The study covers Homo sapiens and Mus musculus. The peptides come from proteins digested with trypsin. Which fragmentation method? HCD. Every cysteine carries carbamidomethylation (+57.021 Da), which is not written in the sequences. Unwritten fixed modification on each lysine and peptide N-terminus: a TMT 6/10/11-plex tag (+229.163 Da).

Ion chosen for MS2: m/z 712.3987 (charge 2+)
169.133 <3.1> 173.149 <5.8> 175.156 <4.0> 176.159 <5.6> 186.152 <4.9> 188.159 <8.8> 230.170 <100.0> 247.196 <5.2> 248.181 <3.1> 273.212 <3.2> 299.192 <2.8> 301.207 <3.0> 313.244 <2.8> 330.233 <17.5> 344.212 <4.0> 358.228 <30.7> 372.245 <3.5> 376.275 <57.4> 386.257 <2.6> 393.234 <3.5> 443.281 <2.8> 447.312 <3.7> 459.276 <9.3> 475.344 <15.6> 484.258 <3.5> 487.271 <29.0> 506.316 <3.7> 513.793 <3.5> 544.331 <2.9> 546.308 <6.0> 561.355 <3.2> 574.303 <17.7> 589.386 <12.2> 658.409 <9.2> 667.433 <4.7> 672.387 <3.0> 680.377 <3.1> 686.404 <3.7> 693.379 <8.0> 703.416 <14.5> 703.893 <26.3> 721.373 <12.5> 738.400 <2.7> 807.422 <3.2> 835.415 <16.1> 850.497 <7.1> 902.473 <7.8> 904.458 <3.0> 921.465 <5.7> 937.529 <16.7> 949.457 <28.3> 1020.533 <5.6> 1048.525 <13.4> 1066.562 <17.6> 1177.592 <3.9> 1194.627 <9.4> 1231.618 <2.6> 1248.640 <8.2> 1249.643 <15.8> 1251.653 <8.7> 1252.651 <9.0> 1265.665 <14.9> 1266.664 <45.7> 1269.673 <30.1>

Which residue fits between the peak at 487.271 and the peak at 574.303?
The gap equals 87.032 and corresponds to serine (S), which has a residue mass of 87.032.

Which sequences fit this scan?
QESFNNVK - 99%

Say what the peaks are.
  230.170 cleaved tag
  376.275 y1
  358.228 b1
  487.271 b2
  949.457 b6
  703.893 parent-NH3^2+
  574.303 b3
  330.233 a1
  937.529 y6
  835.415 b5
  475.344 y2
  1048.525 b7
  721.373 b4
  589.386 y3
  459.276 a2
  693.379 a4
  850.497 y5
  546.308 a3
  921.465 a6
  1020.533 a7
  686.404 y4-NH3
  807.422 a5